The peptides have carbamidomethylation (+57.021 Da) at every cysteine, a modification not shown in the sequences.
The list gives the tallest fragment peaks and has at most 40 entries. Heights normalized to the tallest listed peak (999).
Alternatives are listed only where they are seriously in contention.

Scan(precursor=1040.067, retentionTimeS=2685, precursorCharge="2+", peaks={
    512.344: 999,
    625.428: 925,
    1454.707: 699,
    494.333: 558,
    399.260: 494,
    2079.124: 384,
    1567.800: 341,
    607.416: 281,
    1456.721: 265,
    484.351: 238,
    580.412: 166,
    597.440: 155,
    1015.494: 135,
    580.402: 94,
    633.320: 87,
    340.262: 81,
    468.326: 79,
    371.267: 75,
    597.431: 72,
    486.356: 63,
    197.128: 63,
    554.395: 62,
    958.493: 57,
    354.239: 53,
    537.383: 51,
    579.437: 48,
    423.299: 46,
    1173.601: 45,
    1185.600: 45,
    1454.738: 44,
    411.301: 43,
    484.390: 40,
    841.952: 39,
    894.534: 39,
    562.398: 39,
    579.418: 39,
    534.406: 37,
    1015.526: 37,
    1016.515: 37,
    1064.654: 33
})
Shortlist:
1. ATLLLLPGDGIGPEVCAQVR (90%)
Modifications: only the fixed ones
Formula: C91H155N25O28S
Matched intensity: 78%
Bonds covered: 7 of 19
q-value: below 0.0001
Protein match: 3-isopropylmalate dehydrogenase (leuB, Q9ABN3)
Residues: 2-21
Protein's organism: Caulobacter vibrioides
Assigned peaks: int(LLL) (340.262), a4 (371.267), b4 (399.260), a5 (484.351), b5-H2O (494.333), b5 (512.344), a6 (597.431), b6-H2O (607.416), b6 (625.428), y5 (633.320), b9 (894.534), y8 (958.493), y9 (1015.494), b11 (1064.654), y11 (1185.600), y14 (1454.707), y15 (1567.800), parent (2079.124)

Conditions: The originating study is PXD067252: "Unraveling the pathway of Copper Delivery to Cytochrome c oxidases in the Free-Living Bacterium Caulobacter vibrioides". Species sampled: Caulobacter vibrioides NA1000. Conditions of this sample: strain: NA1000; material: whole cells. Proteins were proteolysed with trypsin. The mass spectrometer used for acquisition was timsTOF Pro.